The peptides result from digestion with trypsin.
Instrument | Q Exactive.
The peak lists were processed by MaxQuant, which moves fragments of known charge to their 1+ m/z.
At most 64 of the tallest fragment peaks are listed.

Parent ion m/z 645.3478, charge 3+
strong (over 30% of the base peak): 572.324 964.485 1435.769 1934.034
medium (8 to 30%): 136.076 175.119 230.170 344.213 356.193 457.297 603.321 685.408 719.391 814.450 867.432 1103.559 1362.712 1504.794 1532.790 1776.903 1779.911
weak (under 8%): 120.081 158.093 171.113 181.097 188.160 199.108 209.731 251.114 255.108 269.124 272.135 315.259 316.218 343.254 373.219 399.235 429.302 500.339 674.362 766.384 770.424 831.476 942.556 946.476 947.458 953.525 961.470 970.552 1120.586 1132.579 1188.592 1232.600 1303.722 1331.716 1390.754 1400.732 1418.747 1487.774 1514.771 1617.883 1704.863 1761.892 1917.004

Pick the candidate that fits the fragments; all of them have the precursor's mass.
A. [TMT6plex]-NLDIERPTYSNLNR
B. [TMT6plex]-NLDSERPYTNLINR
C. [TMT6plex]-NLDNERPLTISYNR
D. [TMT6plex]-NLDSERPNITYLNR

[TMT6plex]-NLDIERPTYSNLNR, option A.

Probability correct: 0.99
What each peak is:
  136.076 immonium Y
  158.093 y1-NH3
  171.113 int. PT-CO
  175.119 y1
  181.097 int. PT-H2O
  199.108 int. PT
  230.170 whole tag
  272.135 y2-NH3
  316.218 a1
  344.213 b1
  399.235 int. IER
  429.302 a2
  457.297 b2
  572.324 b3
  603.321 y5
  685.408 b4
  766.384 y6
  814.450 b5
  867.432 y7
  942.556 a6
  946.476 y8-H2O
  947.458 y8-NH3
  953.525 b6-NH3
  964.485 y8
  970.552 b6
  1103.559 y9-NH3
  1120.586 y9
  1232.600 y10-NH3
  1303.722 a9
  1331.716 b9
  1362.712 y11
  1390.754 a10
  1400.732 b10-H2O
  1418.747 b10
  1504.794 a11
  1514.771 b11-H2O
  1532.790 b11
  1934.034 p